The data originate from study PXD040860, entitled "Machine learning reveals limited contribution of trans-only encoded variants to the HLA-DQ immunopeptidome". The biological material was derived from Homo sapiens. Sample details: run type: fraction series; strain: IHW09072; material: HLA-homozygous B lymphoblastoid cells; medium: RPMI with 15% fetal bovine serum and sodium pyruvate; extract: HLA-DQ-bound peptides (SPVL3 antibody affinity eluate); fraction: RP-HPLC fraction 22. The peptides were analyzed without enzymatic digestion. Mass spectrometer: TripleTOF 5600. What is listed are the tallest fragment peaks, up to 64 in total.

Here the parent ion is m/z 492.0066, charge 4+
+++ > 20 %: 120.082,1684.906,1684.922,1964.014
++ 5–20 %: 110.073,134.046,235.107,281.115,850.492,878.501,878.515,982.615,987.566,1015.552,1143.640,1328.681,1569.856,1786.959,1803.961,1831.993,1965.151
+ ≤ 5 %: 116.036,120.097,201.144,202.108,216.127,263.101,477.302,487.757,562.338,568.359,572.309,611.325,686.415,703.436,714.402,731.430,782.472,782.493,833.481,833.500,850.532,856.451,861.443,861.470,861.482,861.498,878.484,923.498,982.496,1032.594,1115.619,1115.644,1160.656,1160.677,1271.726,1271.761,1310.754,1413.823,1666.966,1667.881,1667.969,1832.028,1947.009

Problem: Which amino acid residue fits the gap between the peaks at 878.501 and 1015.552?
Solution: Subtraction gives 137.051, which matches the residue mass of histidine (H) (137.059).

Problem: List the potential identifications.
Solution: RRALSFFHQKGLQDFD [0.99]

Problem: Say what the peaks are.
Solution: y1 = 134.046, y2 = 281.115, b6 = 731.430, b7 = 878.501, b8 = 1015.552, b9 2+ = 572.309, b10 = 1271.726, b13 = 1569.856, b14 = 1684.906, b15 = 1831.993, b15 3+ = 611.325, y1-H2O = 116.036, y2-H2O = 263.101, b6-NH3 = 714.402, b7-NH3 = 861.470, b14-NH3 = 1667.881, a6 = 703.436, a8 = 987.566, prec-NH3 4+ = 487.757, Imm-H = 110.073, Imm-F = 120.082